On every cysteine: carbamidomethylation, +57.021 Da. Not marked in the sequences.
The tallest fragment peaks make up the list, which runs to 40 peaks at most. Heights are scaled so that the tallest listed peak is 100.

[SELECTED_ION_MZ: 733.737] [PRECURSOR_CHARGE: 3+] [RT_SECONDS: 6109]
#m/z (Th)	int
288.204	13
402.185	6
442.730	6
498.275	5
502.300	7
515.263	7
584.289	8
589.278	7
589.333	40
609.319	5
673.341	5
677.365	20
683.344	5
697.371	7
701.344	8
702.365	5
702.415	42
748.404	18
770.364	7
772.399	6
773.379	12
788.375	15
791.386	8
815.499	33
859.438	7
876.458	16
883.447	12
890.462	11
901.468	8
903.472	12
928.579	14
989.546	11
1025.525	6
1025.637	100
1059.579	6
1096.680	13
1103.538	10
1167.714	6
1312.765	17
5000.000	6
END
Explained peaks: 288.204 = y2, 402.185 = b4, 502.300 = y4, 515.263 = b5, 589.333 = y5, 683.344 = b6-H2O, 701.344 = b6, 702.415 = y6, 770.364 = b7-H2O, 788.375 = b7, 815.499 = y7, 883.447 = b8-H2O, 901.468 = b8, 928.579 = y8, 1025.637 = y9, 1096.680 = y10, 1103.538 = b10, 1167.714 = y11
First choice: AQMALWSIMAAPLILSVDLR
Confidence: moderate
Lower-ranked matches: AQMAIWSIMAAPLILSVDLR (very low)

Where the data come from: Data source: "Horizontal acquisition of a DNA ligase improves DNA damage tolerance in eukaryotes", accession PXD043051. The biological source of the sample is Adineta vaga. Experimental condition: material: whole animal soluble protein extract. Proteolytic enzyme: trypsin. Instrument: timsTOF Pro.